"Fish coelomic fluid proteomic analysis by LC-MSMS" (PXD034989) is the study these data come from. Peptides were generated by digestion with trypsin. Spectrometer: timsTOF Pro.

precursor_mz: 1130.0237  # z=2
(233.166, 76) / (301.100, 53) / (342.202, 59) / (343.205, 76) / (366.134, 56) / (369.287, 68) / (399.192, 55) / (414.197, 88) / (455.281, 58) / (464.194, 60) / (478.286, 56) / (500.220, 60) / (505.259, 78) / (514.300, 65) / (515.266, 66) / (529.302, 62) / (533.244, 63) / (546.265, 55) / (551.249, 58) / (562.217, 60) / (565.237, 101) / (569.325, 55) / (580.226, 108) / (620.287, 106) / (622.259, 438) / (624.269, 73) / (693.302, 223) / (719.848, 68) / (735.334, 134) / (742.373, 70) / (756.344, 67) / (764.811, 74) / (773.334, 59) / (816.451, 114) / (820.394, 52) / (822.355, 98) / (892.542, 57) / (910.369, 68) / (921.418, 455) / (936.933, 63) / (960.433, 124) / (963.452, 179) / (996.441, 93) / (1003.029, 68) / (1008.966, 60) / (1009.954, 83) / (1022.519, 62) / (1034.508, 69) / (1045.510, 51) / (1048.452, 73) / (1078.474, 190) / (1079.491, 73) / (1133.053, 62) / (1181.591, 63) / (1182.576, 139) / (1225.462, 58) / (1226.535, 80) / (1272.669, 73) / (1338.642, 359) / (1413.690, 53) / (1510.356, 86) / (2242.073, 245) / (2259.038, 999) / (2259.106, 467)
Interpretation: LEVYDSDVLFDDLLGTC[Carbamidomethyl]ER - 0.99
Molecular formula: C98H151N23O36S | Calculated monoisotopic mass: 2258.0413 Da | Mass error: -3.7 ppm | Intensity explained: 46% | Precursor neutral mass: 2258.033 Da | Residues the ladder does not order: L1-E2, S6-D7, D12-L13, C17-R19
Fragment ions: {"342.20": "b3", "464.19": "y3", "505.26": "b4", "565.24": "y4", "620.29": "b5", "622.26": "y5", "735.33": "y6", "820.39": "y14++", "822.36": "b7", "921.42": "b8", "963.45": "y8", "1008.97": "y17++", "1034.51": "b9", "1078.47": "y9", "1181.59": "b10", "1338.64": "y11", "2259.04": "p"}